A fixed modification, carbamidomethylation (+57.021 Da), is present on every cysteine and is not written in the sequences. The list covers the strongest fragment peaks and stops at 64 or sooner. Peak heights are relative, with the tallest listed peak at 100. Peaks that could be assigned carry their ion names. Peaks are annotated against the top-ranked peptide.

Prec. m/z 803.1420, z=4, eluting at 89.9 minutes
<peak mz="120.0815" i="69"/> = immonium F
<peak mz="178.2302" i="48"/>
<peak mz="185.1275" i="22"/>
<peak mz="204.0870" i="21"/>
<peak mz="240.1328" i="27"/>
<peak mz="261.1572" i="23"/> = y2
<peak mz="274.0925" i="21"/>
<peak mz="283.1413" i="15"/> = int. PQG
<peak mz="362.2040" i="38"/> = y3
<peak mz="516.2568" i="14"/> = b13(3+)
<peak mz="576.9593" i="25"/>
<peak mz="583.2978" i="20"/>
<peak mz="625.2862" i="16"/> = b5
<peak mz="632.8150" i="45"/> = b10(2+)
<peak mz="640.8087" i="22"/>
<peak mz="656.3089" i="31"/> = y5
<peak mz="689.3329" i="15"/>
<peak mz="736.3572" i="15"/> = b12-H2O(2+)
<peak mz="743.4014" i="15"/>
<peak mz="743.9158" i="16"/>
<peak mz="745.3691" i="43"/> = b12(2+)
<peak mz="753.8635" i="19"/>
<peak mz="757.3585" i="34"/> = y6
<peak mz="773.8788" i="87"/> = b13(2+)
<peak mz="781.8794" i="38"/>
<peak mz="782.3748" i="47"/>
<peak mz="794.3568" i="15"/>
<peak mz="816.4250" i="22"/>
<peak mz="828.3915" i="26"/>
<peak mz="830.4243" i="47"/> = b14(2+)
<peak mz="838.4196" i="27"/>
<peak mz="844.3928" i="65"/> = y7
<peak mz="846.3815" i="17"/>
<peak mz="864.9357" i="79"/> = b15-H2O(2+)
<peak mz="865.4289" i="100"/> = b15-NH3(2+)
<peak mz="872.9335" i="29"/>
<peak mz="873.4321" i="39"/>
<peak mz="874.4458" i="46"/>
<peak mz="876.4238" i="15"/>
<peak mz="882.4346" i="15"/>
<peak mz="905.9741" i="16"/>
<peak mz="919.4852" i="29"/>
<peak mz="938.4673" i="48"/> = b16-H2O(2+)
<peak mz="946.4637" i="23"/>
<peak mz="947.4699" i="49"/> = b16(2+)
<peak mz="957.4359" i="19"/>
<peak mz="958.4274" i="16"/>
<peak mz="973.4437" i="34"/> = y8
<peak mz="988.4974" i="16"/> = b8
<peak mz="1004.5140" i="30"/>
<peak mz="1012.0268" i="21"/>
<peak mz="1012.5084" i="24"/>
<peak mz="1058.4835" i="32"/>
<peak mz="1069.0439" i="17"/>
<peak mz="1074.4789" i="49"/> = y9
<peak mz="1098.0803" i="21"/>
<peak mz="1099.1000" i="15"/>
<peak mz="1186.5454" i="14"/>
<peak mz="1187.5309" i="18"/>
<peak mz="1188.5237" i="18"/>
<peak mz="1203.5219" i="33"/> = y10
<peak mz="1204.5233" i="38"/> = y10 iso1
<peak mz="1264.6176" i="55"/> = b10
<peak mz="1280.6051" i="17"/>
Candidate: HLQMDIHIFEPQGISFLETESTFM[Oxidation]TNK, very high
Elemental formula: C143H217N35O45S2 | Monoisotopic mass: 3208.5209 Da | Error: +5.6 ppm | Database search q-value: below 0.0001 | Precursor neutral mass: 3208.539 Da | Order taken from the database: H1-D5, I6-I8, F9-E10, P11-Q12, S15-F16, F23-M24, N26-K27

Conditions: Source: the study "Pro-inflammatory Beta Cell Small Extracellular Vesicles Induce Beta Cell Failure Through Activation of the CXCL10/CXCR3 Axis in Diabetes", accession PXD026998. The sample under study is from Mus musculus. Recorded for this sample: strain: MIN6; material: small extracellular vesicles from beta cells; treatment: pro-inflammatory cytokines. The digestion used trypsin. Fragmentation: HCD; instrument: Orbitrap Fusion Lumos.